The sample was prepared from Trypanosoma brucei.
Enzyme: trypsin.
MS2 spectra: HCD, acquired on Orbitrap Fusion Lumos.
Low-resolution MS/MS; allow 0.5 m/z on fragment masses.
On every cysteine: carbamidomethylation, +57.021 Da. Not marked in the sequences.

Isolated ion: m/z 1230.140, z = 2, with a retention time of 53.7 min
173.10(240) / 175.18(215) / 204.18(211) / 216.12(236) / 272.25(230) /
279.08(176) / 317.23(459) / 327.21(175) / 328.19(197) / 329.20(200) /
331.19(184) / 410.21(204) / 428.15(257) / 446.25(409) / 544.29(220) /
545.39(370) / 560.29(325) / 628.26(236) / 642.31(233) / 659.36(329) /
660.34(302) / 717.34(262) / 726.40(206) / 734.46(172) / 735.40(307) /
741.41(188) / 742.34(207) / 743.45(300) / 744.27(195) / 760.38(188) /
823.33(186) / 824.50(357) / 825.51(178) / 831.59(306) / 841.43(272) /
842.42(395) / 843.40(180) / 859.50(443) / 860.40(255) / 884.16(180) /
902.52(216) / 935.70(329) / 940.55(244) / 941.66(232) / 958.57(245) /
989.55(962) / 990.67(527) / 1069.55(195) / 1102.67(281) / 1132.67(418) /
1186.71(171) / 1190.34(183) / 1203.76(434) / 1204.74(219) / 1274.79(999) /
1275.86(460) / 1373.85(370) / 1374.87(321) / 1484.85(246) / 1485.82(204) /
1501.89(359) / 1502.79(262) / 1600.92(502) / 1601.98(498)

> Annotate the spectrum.
- y13+, 1274.79
- y10+, 989.55
- y10+ isotope, 990.67
- y16+, 1600.92
- y16+ isotope, 1601.98
- y13+ isotope, 1275.86
- y3+, 317.23
- b8+, 859.50
- y12+, 1203.76
- y4+, 446.25
- b8-NH3+, 842.42
- y5+, 545.39
- y14+, 1373.85
- y15+, 1501.89
- y14+ isotope, 1374.87
- y8+, 831.59
- b7-NH3+, 743.45
- y11+, 1102.67
- b8-H2O+, 841.43
- y7+, 717.34
- y15+ isotope, 1502.79
- b8+ isotope, 860.40
- y15-NH3+, 1484.85
- b9+, 958.57
- b9-H2O+, 940.55
- a2+, 173.10
- y12+ isotope, 1204.74
- y9+, 902.52
- y2+, 204.18
- b7-H2O+, 742.34
- y15-NH3+ isotope, 1485.82
- b10-NH3+, 1069.55
- b7+, 760.38
- b8-NH3+ isotope, 843.40
- y12-NH3+, 1186.71

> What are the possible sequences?
1. TVTNTENVVQVATISANGDVELGK | 0.99

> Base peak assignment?
Ion: y13+. m/z: 1274.79. Corresponds to the last 13 residues (ATISANGDVELGK), charge 1+.

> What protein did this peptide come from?
Chaperonin HSP60, mitochondrial (HSP60, Q37683), residues 144 to 167.

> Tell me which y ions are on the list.
y2, y3, y4, y5, y7, y8, y9, y10, y11, y12, y13, y14, y15 and y16.

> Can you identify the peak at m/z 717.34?
For m/z 717.34, the assignment is y7+: the last 7 residues (GDVELGK), charge 1+.